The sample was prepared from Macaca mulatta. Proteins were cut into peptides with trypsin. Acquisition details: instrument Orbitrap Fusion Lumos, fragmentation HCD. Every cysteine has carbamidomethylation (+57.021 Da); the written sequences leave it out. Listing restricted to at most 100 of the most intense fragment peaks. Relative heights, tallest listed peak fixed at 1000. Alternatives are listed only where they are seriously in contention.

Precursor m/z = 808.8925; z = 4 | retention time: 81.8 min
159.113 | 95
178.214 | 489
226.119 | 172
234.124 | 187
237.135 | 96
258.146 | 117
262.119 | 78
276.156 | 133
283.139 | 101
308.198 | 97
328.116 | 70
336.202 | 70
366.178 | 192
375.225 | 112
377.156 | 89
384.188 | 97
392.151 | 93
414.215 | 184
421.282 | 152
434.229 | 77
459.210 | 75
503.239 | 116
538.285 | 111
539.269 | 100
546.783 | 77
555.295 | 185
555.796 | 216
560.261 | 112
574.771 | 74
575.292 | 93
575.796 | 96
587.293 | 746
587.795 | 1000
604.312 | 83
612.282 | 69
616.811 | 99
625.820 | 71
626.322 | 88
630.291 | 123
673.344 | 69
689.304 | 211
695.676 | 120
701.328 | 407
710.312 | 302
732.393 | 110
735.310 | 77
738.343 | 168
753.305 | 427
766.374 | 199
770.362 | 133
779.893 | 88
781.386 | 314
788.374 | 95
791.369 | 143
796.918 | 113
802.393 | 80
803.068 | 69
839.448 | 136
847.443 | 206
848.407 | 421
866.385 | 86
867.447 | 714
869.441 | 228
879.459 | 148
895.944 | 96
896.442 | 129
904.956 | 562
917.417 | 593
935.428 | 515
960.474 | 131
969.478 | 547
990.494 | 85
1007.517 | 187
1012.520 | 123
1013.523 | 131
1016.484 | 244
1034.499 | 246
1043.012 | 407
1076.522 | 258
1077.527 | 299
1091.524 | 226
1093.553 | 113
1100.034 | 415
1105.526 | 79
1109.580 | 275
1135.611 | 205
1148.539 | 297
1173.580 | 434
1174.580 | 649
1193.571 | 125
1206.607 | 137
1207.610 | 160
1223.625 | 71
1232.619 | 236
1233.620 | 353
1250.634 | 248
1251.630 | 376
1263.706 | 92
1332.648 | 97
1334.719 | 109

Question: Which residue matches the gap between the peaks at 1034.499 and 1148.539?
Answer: Measured gap 114.040 versus residue mass 114.043: a match to asparagine (N).

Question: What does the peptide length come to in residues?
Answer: Residue count: 27.

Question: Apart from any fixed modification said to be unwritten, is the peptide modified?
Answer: Nope.

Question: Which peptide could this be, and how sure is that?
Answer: LYHSEAFSVNFEDTEEAKKQINNYVEK, probability 99%

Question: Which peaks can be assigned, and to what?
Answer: y(2)-H2O = 258.15; y(2) = 276.16; y(3) = 375.23; b(3) = 414.22; b(8)-H2O^2 = 459.21; y(4) = 538.29; b(10)^2 = 574.77; b(5)-H2O = 612.28; b(5) = 630.29; y(17)^3 = 695.68; b(6) = 701.33; y(12)^2 = 732.39; y(6) = 766.37; y(13)^2 = 796.92; y(14)^2 = 847.44; y(7) = 879.46; y(15)-H2O^2 = 895.94; y(15)-NH3^2 = 896.44; y(15)^2 = 904.96; b(8)-H2O = 917.42; b(8) = 935.43; y(16)-H2O^2 = 960.47; y(16)^2 = 969.48; y(8)-NH3 = 990.49; y(8) = 1007.52; b(9)-H2O = 1016.48; b(9) = 1034.50; y(17)^2 = 1043.01; y(18)-NH3^2 = 1091.52; y(18)^2 = 1100.03; y(9) = 1135.61; b(10) = 1148.54; y(10) = 1263.71
Another precursor seems to contribute: DHLHGPPLPQGTPPLLPM[Oxidation]SCSR, charge 3, m/z 808.40; its peaks: b(3) = 366.18; b(4) = 503.24; b(5) = 560.26; y(6) = 753.31; y(7) = 866.39; b(8) = 867.45; y(9) = 1076.52; y(10) = 1173.58; b(12) = 1250.63